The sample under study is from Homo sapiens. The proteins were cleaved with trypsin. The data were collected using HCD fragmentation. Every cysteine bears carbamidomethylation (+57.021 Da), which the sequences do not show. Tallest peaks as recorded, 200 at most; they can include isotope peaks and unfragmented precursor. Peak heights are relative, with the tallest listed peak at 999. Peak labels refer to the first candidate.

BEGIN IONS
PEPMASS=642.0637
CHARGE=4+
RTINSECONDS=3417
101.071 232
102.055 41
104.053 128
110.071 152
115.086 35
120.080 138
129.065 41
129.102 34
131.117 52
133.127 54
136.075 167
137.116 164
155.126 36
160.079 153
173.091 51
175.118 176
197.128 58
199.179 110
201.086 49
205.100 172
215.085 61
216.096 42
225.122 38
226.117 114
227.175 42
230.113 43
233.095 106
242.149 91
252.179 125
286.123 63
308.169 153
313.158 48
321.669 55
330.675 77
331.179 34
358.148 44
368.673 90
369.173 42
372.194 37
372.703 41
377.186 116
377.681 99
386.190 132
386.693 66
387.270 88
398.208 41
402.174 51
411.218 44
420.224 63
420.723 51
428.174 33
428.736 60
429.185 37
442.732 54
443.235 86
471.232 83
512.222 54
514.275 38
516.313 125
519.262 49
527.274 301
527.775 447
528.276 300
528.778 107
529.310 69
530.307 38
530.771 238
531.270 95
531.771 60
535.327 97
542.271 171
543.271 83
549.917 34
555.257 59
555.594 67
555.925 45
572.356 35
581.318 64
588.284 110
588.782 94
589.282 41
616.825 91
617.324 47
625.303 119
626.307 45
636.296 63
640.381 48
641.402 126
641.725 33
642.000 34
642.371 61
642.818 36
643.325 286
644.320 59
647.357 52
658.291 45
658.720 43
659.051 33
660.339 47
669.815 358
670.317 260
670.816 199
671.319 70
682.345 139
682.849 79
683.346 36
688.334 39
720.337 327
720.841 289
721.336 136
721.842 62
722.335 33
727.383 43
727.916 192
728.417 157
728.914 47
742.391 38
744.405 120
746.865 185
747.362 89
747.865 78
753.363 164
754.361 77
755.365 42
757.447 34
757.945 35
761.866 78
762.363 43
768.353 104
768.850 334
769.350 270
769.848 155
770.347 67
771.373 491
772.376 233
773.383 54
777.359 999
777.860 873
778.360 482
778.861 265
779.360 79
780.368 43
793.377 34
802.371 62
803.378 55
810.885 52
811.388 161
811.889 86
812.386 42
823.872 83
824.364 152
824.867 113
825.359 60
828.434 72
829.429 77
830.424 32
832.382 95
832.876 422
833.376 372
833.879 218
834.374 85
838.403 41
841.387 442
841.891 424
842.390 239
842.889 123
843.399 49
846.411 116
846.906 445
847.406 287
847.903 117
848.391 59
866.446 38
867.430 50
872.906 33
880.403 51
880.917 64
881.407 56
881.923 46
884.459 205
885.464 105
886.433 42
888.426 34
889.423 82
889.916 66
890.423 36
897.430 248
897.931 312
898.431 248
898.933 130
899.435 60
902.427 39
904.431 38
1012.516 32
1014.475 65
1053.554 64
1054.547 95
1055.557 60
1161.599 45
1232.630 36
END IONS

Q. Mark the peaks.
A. 175.118: y1 | 387.270: y3 | 516.313: y4 | 647.357: y5 | 744.405: y6 | 372.703: y6^2+ | 904.431: y7 | 530.771: y8^2+ | 588.284: y9^2+ | 669.815: y10^2+ | 720.337: y11^2+ | 777.359: y12^2+ | 841.387: y13^2+ | 897.931: y14^2+ | 308.169: b3 | 471.232: b4 | 542.271: b5 | 771.373: b7 | 386.190: b7^2+ | 884.459: b8 | 442.732: b8^2+ | 1012.516: b9 | 727.383: y6-NH3 | 886.433: y7-H2O | 768.353: y12-H2O^2+ | 768.850: y12-NH3^2+ | 832.382: y13-H2O^2+ | 832.876: y13-NH3^2+ | 889.423: y14-NH3^2+ | 625.303: b6-H2O | 313.158: b6-H2O^2+ | 377.186: b7-H2O^2+ | 377.681: b7-NH3^2+ | 866.446: b8-H2O | 867.430: b8-NH3 | 443.235: a4 | 514.275: a5 | 173.091: int AT | 216.096: int NT | 230.113: int TQ | 242.149: int QL | 358.148: int GHY | 429.185: int GHYA | 101.071: immonium Q | 102.055: immonium E | 104.053: immonium M | 110.071: immonium H | 136.075: immonium Y | 386.693: b7^2+ isotope | 531.270: y8^2+ isotope | 531.771: y8^2+ 2nd isotope | 543.271: b5 isotope | 588.782: y9^2+ isotope | 589.282: y9^2+ 2nd isotope | 626.307: b6-H2O isotope | 670.317: y10^2+ isotope | 670.816: y10^2+ 2nd isotope | 671.319: y10^2+ 3rd isotope | 720.841: y11^2+ isotope | 721.336: y11^2+ 2nd isotope | 721.842: y11^2+ 3rd isotope | 769.350: y12-NH3^2+ isotope | 769.848: y12-NH3^2+ 2nd isotope | 770.347: y12-NH3^2+ 3rd isotope | 772.376: b7 isotope | 773.383: b7 2nd isotope | 777.860: y12^2+ isotope | 778.360: y12^2+ 2nd isotope | 778.861: y12^2+ 3rd isotope | 833.376: y13-NH3^2+ isotope | 833.879: y13-NH3^2+ 2nd isotope | 834.374: y13-NH3^2+ 3rd isotope | 841.891: y13^2+ isotope | 842.390: y13^2+ 2nd isotope | 842.889: y13^2+ 3rd isotope | 885.464: b8 isotope | 898.431: y14^2+ isotope | 898.933: y14^2+ 2nd isotope | 899.435: y14^2+ 3rd isotope

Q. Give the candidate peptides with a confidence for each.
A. LGHYATQLQNTYDRCPMELVR
Match confidence: 99%
Other contenders: none close

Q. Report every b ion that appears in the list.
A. b3, b4, b5, b7, b8 and b9.